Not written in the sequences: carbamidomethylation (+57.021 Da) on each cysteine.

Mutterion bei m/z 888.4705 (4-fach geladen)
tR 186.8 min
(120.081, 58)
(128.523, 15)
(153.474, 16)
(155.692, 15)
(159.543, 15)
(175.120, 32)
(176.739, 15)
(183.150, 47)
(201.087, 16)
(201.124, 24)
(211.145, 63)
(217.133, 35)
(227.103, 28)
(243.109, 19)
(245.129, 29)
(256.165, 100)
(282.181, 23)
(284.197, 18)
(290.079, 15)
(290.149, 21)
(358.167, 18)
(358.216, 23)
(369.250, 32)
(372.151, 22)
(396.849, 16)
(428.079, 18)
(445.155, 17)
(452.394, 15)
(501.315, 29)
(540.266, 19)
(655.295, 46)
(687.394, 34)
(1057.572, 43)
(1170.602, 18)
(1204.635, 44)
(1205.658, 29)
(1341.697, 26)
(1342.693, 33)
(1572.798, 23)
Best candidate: AALLFPLAEEDLINQEVITEHFGEAIWNLVR
Probability: 90%
Alternative assignments: nothing close
Modifications: none | Calculated monoisotopic mass: 3549.8508 Da | Mass error: +0.6 ppm | Matched intensity: 52% | Bonds covered: 9 of 30 | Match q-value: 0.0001 | Species: Proteus mirabilis
Matched peaks: 120.081 = immonium F, 175.120 = y1, 256.165 = b3, 282.181 = PLA internal, 369.250 = b4, 372.151 = NQE internal, 445.155 = AEED internal, 501.315 = y4, 540.266 = PLAEE internal, 655.295 = PLAEED internal, 687.394 = y5, 1057.572 = y9, 1170.602 = b11, 1204.635 = y10, 1341.697 = y11, 1342.693 = y11 iso1

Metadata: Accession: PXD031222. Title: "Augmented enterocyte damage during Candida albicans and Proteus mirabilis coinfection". The study's record names Candida albicans and Proteus mirabilis HI4320. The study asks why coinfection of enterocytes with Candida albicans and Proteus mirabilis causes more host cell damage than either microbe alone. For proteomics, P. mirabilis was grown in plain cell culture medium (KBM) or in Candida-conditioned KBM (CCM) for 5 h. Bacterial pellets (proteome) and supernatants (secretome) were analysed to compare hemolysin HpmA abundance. Experimental condition: strain: HI4320; medium: KBM cell culture medium; treatment: none (unconditioned medium); time: 5 h. The digest was prepared with trypsin. Mass spectrometer used: Q Exactive HF.